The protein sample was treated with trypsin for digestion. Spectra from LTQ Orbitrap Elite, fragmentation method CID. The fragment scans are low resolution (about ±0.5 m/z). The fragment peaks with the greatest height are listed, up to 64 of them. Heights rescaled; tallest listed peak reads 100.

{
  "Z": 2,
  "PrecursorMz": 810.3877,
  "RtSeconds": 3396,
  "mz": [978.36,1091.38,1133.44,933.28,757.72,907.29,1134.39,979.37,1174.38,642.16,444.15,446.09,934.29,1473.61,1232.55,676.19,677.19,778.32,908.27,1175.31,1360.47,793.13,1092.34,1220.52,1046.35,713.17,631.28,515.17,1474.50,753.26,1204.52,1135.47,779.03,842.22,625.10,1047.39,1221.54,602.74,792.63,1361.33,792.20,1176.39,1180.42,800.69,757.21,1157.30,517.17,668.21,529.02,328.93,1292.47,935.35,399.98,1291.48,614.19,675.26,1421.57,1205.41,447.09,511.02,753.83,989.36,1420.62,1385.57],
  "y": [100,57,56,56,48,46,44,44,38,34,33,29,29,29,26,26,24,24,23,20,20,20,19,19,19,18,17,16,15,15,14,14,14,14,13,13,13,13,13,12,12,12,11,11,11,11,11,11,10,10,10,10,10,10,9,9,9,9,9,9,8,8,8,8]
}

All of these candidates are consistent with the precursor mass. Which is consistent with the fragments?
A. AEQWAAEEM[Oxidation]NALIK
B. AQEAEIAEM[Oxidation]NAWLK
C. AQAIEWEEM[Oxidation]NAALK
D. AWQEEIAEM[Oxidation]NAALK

Option B.

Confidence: very strong
Peak annotations:
328.93 → b3
399.98 → b4
446.09 → y3
447.09 → y3 isotope
511.02 → b5-H2O
517.17 → y4
529.02 → b5
614.19 → a6 or y5-NH3
625.10 → b6-NH3
631.28 → y5
642.16 → b6
713.17 → b7
778.32 → y6
842.22 → b8
907.29 → y7
908.27 → y7 isotope
978.36 → y8
979.37 → y8 isotope
989.36 → b9
1091.38 → y9
1092.34 → y9 isotope
1157.30 → b11-NH3
1174.38 → b11
1175.31 → b11 isotope
1220.52 → y10
1221.54 → y10 isotope
1291.48 → y11
1360.47 → b12
1361.33 → b12 isotope
1420.62 → y12
1421.57 → y12 isotope
1473.61 → b13
1474.50 → b13 isotope